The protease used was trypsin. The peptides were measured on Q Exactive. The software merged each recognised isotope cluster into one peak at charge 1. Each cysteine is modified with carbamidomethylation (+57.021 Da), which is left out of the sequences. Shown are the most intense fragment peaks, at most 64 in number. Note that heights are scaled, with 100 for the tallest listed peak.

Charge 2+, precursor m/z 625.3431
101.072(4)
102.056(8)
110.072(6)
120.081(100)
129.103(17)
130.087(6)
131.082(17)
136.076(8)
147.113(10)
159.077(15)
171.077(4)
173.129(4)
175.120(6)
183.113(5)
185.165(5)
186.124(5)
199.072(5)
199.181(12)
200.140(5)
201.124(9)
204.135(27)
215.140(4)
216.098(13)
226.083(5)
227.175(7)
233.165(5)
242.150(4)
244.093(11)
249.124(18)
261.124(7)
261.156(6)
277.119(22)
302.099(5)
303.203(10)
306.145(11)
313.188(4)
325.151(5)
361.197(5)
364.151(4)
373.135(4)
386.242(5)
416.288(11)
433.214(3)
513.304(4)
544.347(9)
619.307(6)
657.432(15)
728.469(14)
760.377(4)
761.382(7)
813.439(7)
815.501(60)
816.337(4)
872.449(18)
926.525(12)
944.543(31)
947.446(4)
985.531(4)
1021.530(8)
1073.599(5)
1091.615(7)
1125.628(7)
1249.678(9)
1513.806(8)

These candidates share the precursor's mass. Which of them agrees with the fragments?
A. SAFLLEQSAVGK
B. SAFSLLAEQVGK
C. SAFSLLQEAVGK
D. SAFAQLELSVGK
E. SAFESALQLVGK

Option E, SAFESALQLVGK.

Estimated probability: 0.99
Interpreted peaks:
y1	147.113
y2	204.135
y3	303.203
y4	416.288
y5	544.347
y6	657.432
y7	728.469
y8	815.501
y9	944.543
y10	1091.615
b2	159.077
b3	306.145
y1-H2O	129.103
y1-NH3	130.087
y2-H2O	186.124
y9-H2O	926.525
y10-H2O	1073.599
a2	131.082
precursor	1249.678
internal-LQ	242.150
internal-FE-CO	249.124
internal-FE	277.119
internal-ALQ	313.188
internal-FES	364.151
immonium Q	101.072
immonium E	102.056
immonium F	120.081